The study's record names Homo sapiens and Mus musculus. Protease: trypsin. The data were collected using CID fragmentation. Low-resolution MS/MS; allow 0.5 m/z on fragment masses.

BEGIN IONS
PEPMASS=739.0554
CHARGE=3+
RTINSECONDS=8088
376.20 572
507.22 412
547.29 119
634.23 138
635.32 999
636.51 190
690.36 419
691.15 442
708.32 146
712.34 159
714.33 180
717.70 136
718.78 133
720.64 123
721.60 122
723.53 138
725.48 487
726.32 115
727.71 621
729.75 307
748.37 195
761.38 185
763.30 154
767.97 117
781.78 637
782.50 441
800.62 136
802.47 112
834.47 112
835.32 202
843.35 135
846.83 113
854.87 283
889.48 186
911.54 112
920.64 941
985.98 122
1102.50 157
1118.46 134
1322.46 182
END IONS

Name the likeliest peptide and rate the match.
{"[TMT6plex]-IFTVAQM[Oxidation]DDNSIQMK[TMT6plex]": "99%"}

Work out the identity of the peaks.
y(3) (635.32), b(14)^2+ (920.64), b(12)-H2O^2+ (781.78), y(10)^2+ (727.71), y(1) (376.20), b(11)-H2O^2+ (725.48), b(10)^2+ (691.15), b(4) (690.36), y(2) (507.22), y(5) (835.32), y(4) (748.37), y(3) M+1 (636.51), b(6) (889.48), b(5) (761.38), y(11)^2+ (763.30), b(9)^2+ (634.23), b(14)-H2O^2+ (911.54)

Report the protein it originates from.
Solute carrier family 12 member 4 (SLC12A4, Q9UP95, Homo sapiens), residues 878 to 892; it is shared, with other genes numbering 3.

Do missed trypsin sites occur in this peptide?
No missed cleavages.